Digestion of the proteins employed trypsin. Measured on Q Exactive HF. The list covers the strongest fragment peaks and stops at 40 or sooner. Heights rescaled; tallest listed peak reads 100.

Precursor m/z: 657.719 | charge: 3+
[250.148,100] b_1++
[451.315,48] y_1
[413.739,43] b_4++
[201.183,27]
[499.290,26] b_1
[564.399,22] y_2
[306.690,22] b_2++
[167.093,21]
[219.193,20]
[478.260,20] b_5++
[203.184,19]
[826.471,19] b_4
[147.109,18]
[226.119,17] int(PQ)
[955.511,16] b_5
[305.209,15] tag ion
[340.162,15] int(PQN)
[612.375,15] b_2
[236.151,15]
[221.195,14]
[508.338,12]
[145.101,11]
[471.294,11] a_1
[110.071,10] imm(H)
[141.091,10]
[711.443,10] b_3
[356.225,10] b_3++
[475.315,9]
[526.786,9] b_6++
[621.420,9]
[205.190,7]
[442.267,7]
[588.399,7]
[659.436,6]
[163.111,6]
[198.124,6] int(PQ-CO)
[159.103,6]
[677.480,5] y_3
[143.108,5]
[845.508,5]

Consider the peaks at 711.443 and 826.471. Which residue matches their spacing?
The gap is 115.028, which matches aspartate (D), residue mass 115.027.

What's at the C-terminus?
K = lysine.

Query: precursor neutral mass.
Subtract 1.00728 from the m/z and multiply the result by 3: 1970.135 Da.

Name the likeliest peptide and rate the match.
#1 (itraq8)-H(cam)LVDEPQNLIK(itraq8) (prob. 0.90)